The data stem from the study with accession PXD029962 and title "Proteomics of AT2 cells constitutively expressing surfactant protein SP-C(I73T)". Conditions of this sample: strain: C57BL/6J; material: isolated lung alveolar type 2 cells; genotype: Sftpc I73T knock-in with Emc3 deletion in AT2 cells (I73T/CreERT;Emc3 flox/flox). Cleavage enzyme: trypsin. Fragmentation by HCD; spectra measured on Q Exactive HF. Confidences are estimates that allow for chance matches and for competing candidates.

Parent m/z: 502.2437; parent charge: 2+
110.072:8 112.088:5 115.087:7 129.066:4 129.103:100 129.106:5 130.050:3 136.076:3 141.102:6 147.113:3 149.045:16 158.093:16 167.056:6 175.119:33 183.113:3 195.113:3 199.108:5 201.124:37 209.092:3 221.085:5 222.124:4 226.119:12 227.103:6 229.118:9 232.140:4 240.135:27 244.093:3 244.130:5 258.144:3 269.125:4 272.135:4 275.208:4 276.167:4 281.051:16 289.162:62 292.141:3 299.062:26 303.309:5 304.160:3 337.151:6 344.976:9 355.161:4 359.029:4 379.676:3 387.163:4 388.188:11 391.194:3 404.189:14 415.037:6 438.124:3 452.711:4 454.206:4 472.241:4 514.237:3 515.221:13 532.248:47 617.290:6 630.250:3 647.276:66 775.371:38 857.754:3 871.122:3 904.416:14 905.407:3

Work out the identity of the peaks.
175.12 = y1 +R; 232.14 = y2 +G; 289.16 = y3 +G; 404.19 = y4 +D; 532.25 = y5 +Q; 647.28 = y6 +D; 775.37 = y7 +K; 388.19 = y7²⁺; 904.42 = y8 +E; 452.71 = y8²⁺; 229.12 = b2 +VE; 472.24 = b4 +KD; 158.09 = y1-NH3; 272.14 = y3-NH3; 387.16 = y4-NH3; 514.24 = y5-H2O; 515.22 = y5-NH3; 630.25 = y6-NH3; 379.68 = y7-NH3²⁺; 292.14 = b5-NH3²⁺; 201.12 = a2; 240.14 = int EK-H2O; 244.09 = int DQ; 244.13 = int KD; 258.14 = int EK; 112.09 = imm R-NH3

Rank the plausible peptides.
VEKDQDGGR
Posterior probability: 0.99

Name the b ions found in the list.
b2 and b4.

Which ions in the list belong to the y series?
y1, y2, y3, y4, y5, y6, y7 and y8.